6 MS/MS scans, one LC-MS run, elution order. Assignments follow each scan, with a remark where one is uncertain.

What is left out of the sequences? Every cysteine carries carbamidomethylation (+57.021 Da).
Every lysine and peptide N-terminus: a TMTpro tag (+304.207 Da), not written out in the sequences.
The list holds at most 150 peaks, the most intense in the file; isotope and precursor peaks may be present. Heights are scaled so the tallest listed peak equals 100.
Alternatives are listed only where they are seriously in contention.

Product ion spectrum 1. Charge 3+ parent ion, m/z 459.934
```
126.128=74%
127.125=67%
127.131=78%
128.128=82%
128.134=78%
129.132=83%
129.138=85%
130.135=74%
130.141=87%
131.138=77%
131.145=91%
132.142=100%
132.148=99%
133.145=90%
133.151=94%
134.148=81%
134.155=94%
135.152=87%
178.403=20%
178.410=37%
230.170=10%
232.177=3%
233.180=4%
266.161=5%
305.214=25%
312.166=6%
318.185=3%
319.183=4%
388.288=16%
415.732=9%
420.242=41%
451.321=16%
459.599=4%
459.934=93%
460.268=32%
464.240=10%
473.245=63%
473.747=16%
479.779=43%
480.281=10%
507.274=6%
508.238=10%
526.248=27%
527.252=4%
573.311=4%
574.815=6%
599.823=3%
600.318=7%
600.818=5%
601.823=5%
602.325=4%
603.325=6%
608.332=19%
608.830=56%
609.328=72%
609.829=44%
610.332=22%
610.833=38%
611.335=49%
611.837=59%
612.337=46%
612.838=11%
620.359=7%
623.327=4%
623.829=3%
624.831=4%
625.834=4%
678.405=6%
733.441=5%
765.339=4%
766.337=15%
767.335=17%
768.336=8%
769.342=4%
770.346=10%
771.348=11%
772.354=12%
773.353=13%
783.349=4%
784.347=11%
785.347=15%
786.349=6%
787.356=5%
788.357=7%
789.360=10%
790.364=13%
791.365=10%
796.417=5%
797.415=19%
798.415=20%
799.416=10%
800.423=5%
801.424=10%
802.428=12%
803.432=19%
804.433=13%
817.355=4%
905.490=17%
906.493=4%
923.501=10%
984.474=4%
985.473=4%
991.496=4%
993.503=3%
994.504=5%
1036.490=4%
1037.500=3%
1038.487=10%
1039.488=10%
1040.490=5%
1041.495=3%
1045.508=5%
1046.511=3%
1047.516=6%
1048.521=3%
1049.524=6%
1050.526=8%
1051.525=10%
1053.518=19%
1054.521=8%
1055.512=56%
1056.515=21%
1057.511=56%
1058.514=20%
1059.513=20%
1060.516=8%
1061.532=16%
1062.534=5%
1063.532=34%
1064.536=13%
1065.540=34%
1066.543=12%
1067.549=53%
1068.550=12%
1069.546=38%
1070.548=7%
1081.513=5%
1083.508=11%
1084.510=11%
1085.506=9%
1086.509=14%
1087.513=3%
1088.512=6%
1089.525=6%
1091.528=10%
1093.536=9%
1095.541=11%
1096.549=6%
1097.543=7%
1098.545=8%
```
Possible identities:
#1 DSLLGDK plus a sodium ion in place of a proton (+21.982 Da), site not determined (40%)
#2 anything else (60%)
Measured neutral mass: 1376.780 Da
Ions assigned: y1 451.321, y6^2+ 479.779, b1 420.242, b2 507.274, b3 620.359, b4 733.441, parent^3+ 459.934, intact tag 305.214, reporter ion 126.128, reporter ion 127.125, reporter ion 127.131, reporter ion 128.128, reporter ion 128.134, reporter ion 129.132, reporter ion 129.138, reporter ion 130.135, reporter ion 130.141, reporter ion 131.138, reporter ion 131.145, reporter ion 132.142, reporter ion 132.148, reporter ion 133.145, reporter ion 133.151, reporter ion 134.148, reporter ion 134.155, reporter ion 135.152, parent^3+ isotope 460.268, y6^2+ isotope 480.281

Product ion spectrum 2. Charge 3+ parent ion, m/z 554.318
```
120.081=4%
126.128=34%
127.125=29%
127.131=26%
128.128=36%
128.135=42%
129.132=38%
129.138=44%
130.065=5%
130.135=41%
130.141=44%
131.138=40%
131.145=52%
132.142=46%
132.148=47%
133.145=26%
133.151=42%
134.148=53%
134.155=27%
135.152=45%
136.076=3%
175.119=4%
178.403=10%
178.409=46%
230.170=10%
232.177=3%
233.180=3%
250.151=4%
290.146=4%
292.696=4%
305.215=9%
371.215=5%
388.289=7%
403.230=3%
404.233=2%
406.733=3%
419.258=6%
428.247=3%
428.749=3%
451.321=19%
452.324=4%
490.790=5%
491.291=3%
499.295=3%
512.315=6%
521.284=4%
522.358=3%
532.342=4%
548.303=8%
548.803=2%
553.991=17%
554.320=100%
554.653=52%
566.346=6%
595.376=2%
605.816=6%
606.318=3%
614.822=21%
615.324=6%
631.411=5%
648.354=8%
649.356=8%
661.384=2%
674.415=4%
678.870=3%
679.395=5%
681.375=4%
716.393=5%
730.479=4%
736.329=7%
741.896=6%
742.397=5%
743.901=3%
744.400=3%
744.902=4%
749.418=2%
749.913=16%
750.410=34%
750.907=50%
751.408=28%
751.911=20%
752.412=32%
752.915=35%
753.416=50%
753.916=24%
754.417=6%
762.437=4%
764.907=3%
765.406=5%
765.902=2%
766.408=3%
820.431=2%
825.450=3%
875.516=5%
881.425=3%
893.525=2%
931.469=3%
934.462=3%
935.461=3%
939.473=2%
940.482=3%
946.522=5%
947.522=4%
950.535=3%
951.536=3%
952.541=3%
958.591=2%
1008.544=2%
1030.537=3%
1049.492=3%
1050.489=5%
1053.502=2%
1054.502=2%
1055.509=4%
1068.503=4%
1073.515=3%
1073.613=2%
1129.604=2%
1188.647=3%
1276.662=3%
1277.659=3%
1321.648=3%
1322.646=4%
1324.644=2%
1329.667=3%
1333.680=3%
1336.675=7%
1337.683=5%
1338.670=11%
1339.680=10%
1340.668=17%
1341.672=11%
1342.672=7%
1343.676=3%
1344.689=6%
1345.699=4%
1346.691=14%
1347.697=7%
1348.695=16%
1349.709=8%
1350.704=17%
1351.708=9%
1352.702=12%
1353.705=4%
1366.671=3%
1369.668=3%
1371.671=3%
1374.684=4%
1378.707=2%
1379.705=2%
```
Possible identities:
#1 NIVVIDDDK plus a sodium ion in place of a proton (+21.982 Da), site not determined (40%)
#2 anything else (60%)
Measured neutral mass: 1659.932 Da
Ions assigned: y1 451.321, y2 566.346, y3 681.375, y5 931.469, y6 1030.537, y7 1129.604, b1 419.258, b2 532.342, b3 631.411, b4 730.479, parent^3+ 554.320, intact tag 305.215, reporter ion 126.128, reporter ion 127.125, reporter ion 127.131, reporter ion 128.128, reporter ion 128.135, reporter ion 129.132, reporter ion 129.138, reporter ion 130.135, reporter ion 130.141, reporter ion 131.138, reporter ion 131.145, reporter ion 132.142, reporter ion 132.148, reporter ion 133.145, reporter ion 133.151, reporter ion 134.148, reporter ion 134.155, reporter ion 135.152, y1 isotope 452.324, parent^3+ isotope 554.653

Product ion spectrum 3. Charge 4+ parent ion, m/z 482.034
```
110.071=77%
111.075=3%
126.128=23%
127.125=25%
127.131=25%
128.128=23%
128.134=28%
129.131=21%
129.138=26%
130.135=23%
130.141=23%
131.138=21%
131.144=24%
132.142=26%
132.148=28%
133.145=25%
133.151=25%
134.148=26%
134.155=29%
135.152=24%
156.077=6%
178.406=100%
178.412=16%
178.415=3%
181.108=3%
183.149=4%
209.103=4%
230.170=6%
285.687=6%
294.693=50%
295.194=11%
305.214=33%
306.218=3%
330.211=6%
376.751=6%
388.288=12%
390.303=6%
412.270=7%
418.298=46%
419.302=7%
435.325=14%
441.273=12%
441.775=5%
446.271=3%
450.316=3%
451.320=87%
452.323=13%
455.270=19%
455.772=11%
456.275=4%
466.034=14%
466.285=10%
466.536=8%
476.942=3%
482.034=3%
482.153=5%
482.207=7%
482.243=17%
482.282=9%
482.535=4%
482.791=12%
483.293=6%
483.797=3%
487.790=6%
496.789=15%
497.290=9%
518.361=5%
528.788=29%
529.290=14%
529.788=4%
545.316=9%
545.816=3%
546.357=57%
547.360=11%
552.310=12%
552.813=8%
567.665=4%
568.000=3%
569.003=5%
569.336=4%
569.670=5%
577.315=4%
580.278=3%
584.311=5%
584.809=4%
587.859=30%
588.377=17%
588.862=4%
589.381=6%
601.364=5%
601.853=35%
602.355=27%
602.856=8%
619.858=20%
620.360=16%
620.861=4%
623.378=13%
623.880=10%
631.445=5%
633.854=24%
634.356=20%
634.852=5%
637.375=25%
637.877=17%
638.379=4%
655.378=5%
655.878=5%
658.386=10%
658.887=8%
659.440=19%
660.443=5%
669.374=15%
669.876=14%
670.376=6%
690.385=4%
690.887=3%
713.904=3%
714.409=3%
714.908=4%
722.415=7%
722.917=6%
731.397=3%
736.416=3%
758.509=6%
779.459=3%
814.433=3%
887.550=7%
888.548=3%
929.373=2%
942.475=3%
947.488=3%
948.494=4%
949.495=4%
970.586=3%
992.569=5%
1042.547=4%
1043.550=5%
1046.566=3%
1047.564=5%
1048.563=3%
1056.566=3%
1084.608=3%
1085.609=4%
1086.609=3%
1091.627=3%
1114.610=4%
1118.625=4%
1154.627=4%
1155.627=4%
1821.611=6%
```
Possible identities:
#1 LQIVEM[+15.9949]PLAHK plus a sodium ion in place of a proton (+21.982 Da), site not determined (90%)
Measured neutral mass: 1924.107 Da
Ions assigned: y1 451.320, y2 588.377, y2^2+ 294.693, y3^2+ 330.211, y7^2+ 584.311, y9^2+ 690.385, b1 418.298, b2 546.357, b3 659.440, b4 758.509, b6 1056.566, y7-CH4SO^2+ 552.310, y9-CH4SO^2+ 658.386, b6-CH4SO 992.569, a1 390.303, a2 518.361, a3 631.445, parent-CH4SO^4+ 466.034, parent^4+ 482.034, imm H 110.071, intact tag 305.214, reporter ion 126.128, reporter ion 127.125, reporter ion 127.131, reporter ion 128.128, reporter ion 128.134, reporter ion 129.131, reporter ion 129.138, reporter ion 130.135, reporter ion 130.141, reporter ion 131.138, reporter ion 131.144, reporter ion 132.142, reporter ion 132.148, reporter ion 133.145, reporter ion 133.151, reporter ion 134.148, reporter ion 134.155, reporter ion 135.152, imm H isotope 111.075, y2^2+ isotope 295.194, intact tag isotope 306.218, b1 isotope 419.302, y1 isotope 452.323, parent-CH4SO^4+ isotope 466.285, parent-CH4SO^4+ 2nd isotope 466.536, b2 isotope 547.360, y7-CH4SO^2+ isotope 552.813, y7^2+ isotope 584.809, y2 isotope 589.381, y9-CH4SO^2+ isotope 658.887, b3 isotope 660.443, y9^2+ isotope 690.887

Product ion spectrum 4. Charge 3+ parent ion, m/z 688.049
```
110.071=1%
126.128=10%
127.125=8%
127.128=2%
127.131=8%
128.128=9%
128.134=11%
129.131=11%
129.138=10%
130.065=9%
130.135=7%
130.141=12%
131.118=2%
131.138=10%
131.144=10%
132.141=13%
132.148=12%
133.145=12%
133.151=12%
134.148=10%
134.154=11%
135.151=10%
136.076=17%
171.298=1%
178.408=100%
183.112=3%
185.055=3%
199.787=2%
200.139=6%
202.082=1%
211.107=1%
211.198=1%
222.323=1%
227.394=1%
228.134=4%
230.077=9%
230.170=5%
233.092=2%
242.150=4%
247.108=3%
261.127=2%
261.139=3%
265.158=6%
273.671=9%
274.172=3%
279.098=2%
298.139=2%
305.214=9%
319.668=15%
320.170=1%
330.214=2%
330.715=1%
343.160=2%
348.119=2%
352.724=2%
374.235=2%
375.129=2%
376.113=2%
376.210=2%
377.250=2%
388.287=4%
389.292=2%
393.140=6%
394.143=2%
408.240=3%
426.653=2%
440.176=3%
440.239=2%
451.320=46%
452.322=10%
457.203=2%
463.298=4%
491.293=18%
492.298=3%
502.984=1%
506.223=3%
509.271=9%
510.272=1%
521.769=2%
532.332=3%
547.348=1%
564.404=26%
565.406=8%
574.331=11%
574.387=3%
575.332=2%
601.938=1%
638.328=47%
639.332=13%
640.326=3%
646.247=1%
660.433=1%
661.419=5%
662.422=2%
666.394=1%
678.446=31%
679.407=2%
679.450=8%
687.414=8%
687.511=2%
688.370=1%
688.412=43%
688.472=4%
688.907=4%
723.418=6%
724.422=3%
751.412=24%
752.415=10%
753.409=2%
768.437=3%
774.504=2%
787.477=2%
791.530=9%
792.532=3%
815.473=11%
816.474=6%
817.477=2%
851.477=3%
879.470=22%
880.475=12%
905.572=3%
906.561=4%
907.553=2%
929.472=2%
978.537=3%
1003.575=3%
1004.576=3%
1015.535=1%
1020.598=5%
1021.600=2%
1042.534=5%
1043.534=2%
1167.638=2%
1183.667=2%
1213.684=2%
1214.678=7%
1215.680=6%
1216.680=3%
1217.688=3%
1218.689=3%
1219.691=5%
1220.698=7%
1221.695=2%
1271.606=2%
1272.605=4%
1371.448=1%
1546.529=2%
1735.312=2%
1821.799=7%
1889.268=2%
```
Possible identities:
#1 WM[+15.9949]IQYNN[+0.9840]LNLK (70%)
#2 WM[+15.9949]IQYN[+0.9840]NLNLK (25%)
Measured neutral mass: 2061.125 Da
Ions assigned (first sequence): y1 451.320, y2 564.404, y3 678.446, y4 791.530, y5 906.561, y6 1020.598, y7 1183.667, b1 491.293, b2 638.328, b3 751.412, b4 879.470, b5 1042.534, b7 1271.606, y3-H2O 660.433, y3-NH3 661.419, y4-NH3 774.504, y6-NH3 1003.575, b2-CH4SO 574.331, b3-CH4SO 687.414, b4-CH4SO 815.473, b5-CH4SO 978.537, a1 463.298, a3 723.418, a4 851.477, internal LN-CO 200.139, internal NN[+0.9840]-CO 202.082, internal LN 228.134, internal NN[+0.9840] 230.077, internal IQ 242.150, internal M[+15.9949]I 261.127, internal NN[+0.9840]L 343.160, internal YNN[+0.9840] 393.140, internal NN[+0.9840]LN 457.203, internal YNN[+0.9840]L 506.223, imm Y 136.076, intact tag 305.214, reporter ion 126.128, reporter ion 127.125, reporter ion 127.128, reporter ion 127.131, reporter ion 128.128, reporter ion 128.134, reporter ion 129.131, reporter ion 129.138, reporter ion 130.135, reporter ion 130.141, reporter ion 131.138, reporter ion 131.144, reporter ion 132.141, reporter ion 132.148, reporter ion 133.145, reporter ion 133.151, reporter ion 134.148, reporter ion 134.154, reporter ion 135.151, internal YNN[+0.9840] isotope 394.143, y1 isotope 452.322, b1 isotope 492.298, y2 isotope 565.406, b2-CH4SO isotope 575.332, b2 isotope 639.332, y3-NH3 isotope 662.422, y3 isotope 679.450, a3 isotope 724.422, b3 isotope 752.415, y4 isotope 792.532, b4-CH4SO isotope 816.474, b4-CH4SO 2nd isotope 817.477, b4 isotope 880.475, y6-NH3 isotope 1004.576, y6 isotope 1021.600, b5 isotope 1043.534

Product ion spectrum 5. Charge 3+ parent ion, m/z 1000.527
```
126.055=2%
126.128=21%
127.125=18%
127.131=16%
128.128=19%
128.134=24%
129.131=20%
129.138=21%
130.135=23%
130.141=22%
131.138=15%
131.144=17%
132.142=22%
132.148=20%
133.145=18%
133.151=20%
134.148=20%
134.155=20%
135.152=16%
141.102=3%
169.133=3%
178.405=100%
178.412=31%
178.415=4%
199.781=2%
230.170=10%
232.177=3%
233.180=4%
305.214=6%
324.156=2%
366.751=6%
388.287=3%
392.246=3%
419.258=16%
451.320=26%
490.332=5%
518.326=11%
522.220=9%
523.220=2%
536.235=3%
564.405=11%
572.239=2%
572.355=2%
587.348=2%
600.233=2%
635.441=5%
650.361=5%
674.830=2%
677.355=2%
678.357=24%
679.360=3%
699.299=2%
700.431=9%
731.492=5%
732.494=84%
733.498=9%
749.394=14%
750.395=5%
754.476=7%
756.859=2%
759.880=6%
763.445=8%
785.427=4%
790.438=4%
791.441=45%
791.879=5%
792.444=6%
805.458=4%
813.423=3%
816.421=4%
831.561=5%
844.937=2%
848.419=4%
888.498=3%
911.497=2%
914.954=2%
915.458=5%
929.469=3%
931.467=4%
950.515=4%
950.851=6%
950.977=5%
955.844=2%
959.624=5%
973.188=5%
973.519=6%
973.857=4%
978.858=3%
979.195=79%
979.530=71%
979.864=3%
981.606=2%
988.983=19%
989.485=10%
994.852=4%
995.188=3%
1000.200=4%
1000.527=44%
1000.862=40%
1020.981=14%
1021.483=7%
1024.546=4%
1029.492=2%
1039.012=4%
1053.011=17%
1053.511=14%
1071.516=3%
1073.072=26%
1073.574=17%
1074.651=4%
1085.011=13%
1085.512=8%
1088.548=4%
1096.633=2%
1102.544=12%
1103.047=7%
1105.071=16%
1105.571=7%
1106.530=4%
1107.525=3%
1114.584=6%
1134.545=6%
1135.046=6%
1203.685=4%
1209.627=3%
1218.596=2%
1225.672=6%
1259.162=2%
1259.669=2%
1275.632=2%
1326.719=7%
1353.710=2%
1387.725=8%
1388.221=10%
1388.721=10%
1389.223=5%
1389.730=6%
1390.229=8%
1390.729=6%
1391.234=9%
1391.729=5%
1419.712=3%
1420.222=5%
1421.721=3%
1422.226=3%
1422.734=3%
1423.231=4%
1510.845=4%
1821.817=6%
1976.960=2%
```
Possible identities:
#1 NVCLPPEM[+15.9949]EVALTEDQVPALK with a sodium ion in place of a proton (+21.982 Da) (unlocalised) (90%)
Measured neutral mass: 2998.559 Da
Ions assigned: y1 451.320, y2 564.405, y3 635.441, y4 732.494, y4^2+ 366.751, y5 831.561, y6 959.624, y7 1074.651, y8 1225.672, y9 1326.719, y11 1510.845, y12^2+ 805.458, y17^2+ 1105.071, b1 419.258, b2 518.326, b3 678.357, b4 791.441, b5 888.498, b7 1114.584, y17-CH4SO^2+ 1073.072, b15-CH4SO 1976.960, a2 490.332, a3 650.361, a4 763.445, parent-CH4SO^3+ 979.195, parent-NH3^3+ 994.852, parent^3+ 1000.527, internal PPE 324.156, internal PPEM[+15.9949]E 600.233, internal PPEM[+15.9949]EV 699.299, intact tag 305.214, reporter ion 126.128, reporter ion 127.125, reporter ion 127.131, reporter ion 128.128, reporter ion 128.134, reporter ion 129.131, reporter ion 129.138, reporter ion 130.135, reporter ion 130.141, reporter ion 131.138, reporter ion 131.144, reporter ion 132.142, reporter ion 132.148, reporter ion 133.145, reporter ion 133.151, reporter ion 134.148, reporter ion 134.155, reporter ion 135.152, b3 isotope 679.360, y4 isotope 733.498, b4 isotope 792.444, parent-CH4SO^3+ isotope 979.530, parent-CH4SO^3+ 2nd isotope 979.864, parent-NH3^3+ isotope 995.188, parent^3+ isotope 1000.862, y17-CH4SO^2+ isotope 1073.574, y17^2+ isotope 1105.571

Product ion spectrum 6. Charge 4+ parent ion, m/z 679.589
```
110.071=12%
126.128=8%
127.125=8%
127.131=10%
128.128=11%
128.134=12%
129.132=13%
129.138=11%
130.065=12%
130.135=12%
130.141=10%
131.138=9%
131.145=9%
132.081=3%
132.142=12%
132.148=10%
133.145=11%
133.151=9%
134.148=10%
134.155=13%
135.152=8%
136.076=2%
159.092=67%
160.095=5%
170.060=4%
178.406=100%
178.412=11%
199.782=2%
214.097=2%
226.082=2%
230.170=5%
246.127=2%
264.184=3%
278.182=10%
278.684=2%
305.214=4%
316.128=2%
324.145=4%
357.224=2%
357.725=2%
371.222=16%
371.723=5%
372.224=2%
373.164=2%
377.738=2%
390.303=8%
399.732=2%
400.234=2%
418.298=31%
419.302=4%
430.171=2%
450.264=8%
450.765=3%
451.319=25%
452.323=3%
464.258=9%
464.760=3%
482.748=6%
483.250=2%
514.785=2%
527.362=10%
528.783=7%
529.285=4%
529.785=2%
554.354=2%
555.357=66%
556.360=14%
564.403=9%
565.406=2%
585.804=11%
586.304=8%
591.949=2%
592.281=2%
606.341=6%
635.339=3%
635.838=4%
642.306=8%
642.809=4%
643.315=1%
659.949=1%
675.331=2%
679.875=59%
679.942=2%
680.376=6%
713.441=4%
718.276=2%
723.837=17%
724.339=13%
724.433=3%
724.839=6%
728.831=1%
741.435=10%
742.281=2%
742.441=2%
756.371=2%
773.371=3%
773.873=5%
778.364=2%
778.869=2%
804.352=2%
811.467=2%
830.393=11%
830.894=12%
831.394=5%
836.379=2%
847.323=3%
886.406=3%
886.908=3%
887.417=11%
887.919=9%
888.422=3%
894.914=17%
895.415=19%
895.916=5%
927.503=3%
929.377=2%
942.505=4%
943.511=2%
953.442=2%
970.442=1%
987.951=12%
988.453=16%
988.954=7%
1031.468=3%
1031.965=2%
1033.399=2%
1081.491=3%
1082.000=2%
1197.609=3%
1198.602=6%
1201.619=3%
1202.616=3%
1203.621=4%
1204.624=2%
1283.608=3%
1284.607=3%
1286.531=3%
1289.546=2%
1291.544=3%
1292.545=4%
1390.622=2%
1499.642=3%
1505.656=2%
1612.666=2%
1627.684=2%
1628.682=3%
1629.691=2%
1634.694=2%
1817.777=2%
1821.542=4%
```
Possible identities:
#1 IHWWENVYGFDMSCIK + a sodium ion in place of a proton (+21.982 Da) (site open) (90%)
Measured neutral mass: 2714.327 Da
Ions assigned: y1 451.319, y2 564.403, y3 724.433, y4 811.467, y5 942.505, y8 1283.608, y8^2+ 642.306, y9^2+ 723.837, y10^2+ 773.371, y11^2+ 830.393, y12^2+ 894.914, y13^2+ 987.951, b1 418.298, b2 555.357, b2^2+ 278.182, b3 741.435, b3^2+ 371.222, b4^2+ 464.258, b5^2+ 528.783, b6^2+ 585.804, b7^2+ 635.339, b11^2+ 887.417, y12-NH3^2+ 886.406, a1 390.303, a2 527.362, a3 713.441, parent-NH3^4+ 675.331, internal WE 316.128, internal HW 324.145, internal WW 373.164, internal WEN 430.171, imm H 110.071, imm Y 136.076, imm W 159.092, intact tag 305.214, reporter ion 126.128, reporter ion 127.125, reporter ion 127.131, reporter ion 128.128, reporter ion 128.134, reporter ion 129.132, reporter ion 129.138, reporter ion 130.135, reporter ion 130.141, reporter ion 131.138, reporter ion 131.145, reporter ion 132.142, reporter ion 132.148, reporter ion 133.145, reporter ion 133.151, reporter ion 134.148, reporter ion 134.155, reporter ion 135.152, imm W isotope 160.095, b2^2+ isotope 278.684, b3^2+ isotope 371.723, b3^2+ 2nd isotope 372.224, b1 isotope 419.302, y1 isotope 452.323, b4^2+ isotope 464.760, b5^2+ isotope 529.285, b5^2+ 2nd isotope 529.785, b2 isotope 556.360, y2 isotope 565.406, b6^2+ isotope 586.304, b7^2+ isotope 635.838, y8^2+ isotope 642.809, y8^2+ 2nd isotope 643.315, y9^2+ isotope 724.339, y9^2+ 2nd isotope 724.839, b3 isotope 742.441, y10^2+ isotope 773.873, y11^2+ isotope 830.894, y11^2+ 2nd isotope 831.394, y12-NH3^2+ isotope 886.908, b11^2+ isotope 887.919, b11^2+ 2nd isotope 888.422, y12^2+ isotope 895.415, y12^2+ 2nd isotope 895.916, y5 isotope 943.511, y13^2+ isotope 988.453, y13^2+ 2nd isotope 988.954, y8 isotope 1284.607

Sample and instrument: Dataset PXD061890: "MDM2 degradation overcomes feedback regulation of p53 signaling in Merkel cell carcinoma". Sample organism: Homo sapiens. The protein sample was treated with trypsin for digestion. Note that the data were acquired on Orbitrap Fusion Lumos with HCD fragmentation.